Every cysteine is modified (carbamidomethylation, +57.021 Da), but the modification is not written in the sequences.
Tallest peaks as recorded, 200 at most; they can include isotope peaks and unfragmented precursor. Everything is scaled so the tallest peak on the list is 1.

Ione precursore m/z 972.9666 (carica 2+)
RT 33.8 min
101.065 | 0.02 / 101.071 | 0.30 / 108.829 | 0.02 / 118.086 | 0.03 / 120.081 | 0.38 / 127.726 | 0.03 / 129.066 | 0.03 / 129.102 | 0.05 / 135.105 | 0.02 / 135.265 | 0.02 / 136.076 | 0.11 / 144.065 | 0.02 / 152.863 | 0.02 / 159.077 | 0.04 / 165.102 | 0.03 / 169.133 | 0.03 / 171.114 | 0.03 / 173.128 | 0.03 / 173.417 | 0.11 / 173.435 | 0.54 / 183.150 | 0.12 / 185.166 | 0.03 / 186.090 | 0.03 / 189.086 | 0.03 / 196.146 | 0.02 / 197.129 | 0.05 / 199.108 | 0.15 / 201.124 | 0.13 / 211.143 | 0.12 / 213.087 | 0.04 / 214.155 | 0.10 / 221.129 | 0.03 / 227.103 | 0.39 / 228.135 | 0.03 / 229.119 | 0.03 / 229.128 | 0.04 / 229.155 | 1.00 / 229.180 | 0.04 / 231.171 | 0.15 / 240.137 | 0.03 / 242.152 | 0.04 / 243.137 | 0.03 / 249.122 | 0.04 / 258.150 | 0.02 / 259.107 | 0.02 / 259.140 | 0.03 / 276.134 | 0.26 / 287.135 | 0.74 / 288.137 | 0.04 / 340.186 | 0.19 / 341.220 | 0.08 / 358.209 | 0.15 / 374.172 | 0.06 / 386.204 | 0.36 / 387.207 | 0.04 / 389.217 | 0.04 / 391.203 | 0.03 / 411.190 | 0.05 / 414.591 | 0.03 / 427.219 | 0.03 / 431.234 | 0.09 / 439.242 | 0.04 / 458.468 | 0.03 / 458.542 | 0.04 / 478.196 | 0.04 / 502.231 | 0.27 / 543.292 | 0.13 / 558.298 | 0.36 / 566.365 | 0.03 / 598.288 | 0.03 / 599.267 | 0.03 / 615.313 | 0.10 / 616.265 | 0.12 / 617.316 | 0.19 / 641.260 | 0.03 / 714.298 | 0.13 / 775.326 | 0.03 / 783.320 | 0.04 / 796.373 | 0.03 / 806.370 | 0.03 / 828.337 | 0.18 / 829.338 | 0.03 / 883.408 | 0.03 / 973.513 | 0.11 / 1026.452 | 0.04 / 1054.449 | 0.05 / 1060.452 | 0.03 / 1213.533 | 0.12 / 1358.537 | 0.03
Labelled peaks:
* 287.135 = b3
* 120.081 = Imm-F
* 386.204 = b4
* 101.071 = Imm-Q
* 502.231 = int(PEFQ)
* 231.171 = y2
* 358.209 = a4
* 1213.533 = b12
* 615.313 = int(PEFQI)
* 341.220 = y3-H2O
* 374.172 = int(PEF)
* 411.190 = int(PDPT)
* 288.137 = b3 iso1
* 159.077 = b2
* 387.207 = b4 iso1
* 389.217 = int(FQI)
* 598.288 = b6
* 259.140 = a3
* 599.267 = int(PDPTST)
* 118.086 = y1
Suggested sequence: TGQVPDPTSTDNPEFQIV (0.99)
Modifications: none
Chemical formula: C84H129N21O32
Calculated mass: 1943.9113 Da
Explained intensity: 34%
Backbone bonds with an ion: 7 of 17
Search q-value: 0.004
Measured neutral mass: 1943.919 Da
Cleavage: one end was not made by the enzyme
Stretches of unproven order: T1-G2, P5-D6, P7-N12, P13-Q16

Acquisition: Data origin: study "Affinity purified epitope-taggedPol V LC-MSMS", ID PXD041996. Sampled organism(s): Arabidopsis thaliana. RNA polymerase V was affinity purified from an Arabidopsis thaliana T87 cell line stably expressing FLAG-tagged NRPE1 and analysed by LC-MS/MS to confirm its subunit composition, supporting a cryo-EM structure of the Pol V elongation complex bound to KTF1. A single run was acquired. Conditions of this sample: strain: T87 cell line; material: cultured cells; genotype: stably expressing 3xFLAG-10xHis-NRPE1 and GFP; extract: anti-FLAG affinity purified Pol V complex; medium: JPL3 medium. Digestion was done with trypsin. These are HCD spectra acquired on Q Exactive.